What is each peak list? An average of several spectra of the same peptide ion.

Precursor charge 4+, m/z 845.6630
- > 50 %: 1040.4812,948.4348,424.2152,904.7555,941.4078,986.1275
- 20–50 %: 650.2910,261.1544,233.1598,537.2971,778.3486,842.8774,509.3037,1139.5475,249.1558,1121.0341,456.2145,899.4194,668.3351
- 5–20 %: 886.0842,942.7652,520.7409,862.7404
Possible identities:
  FLYLMGADDISLDKLPDDAFVVYQGHHGDK [probable]
Formula: C154H227N37O47S
Monoisotopic mass: 3378.6231 Da
Bonds covered: 12 of 29
Order not fixed by the main ion series: F1-L2, G6-K14, P16-F20, G25-H26, H27-K30
Ion assignments:
ion	m/z
a2	233.1598
b2	261.1544
b3	424.2152
y4	456.2145
a4	509.3037
y9++	520.7409
b4	537.2971
y6	650.2910
b5	668.3351
y7	778.3486
y15++	842.8774
y16++	899.4194
y25+++	904.7555
y8	941.4078
y26+++	948.4348
y27+++	986.1275
y9	1040.4812
b20++	1121.0341

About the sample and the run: The biological source of the sample is Zea mays. For these spectra the fragmentation method was CID.